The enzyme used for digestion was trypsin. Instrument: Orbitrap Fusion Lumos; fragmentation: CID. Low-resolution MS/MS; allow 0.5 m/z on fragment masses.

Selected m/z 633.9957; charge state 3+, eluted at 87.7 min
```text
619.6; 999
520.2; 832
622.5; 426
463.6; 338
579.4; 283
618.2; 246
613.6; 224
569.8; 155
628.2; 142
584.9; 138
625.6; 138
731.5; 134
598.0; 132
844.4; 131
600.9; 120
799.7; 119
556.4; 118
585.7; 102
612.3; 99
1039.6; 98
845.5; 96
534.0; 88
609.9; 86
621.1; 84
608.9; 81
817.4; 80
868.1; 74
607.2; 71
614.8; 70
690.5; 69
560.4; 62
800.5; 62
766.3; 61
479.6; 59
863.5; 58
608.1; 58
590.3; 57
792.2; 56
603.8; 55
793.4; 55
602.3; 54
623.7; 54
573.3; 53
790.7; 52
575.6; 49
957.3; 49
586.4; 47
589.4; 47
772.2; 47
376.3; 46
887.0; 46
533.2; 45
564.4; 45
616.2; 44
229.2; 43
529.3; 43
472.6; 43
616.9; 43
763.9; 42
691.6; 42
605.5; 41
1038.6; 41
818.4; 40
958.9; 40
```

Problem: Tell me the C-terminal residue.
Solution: It is phenylalanine (F).

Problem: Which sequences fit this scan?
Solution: [TMT6plex]-IC[Carbamidomethyl]DLLVANNHFAHF
Est. probability: 0.98

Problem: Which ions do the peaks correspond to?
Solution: 520.2 is y13³⁺; 618.2 is b3; 628.2 is p-H2O³⁺; 731.5 is b4; 844.4 is b5; 799.7 is b12²⁺; 585.7 is y10²⁺; 868.1 is b13²⁺; 590.3 is a3; 957.3 is y8; 763.9 is b11²⁺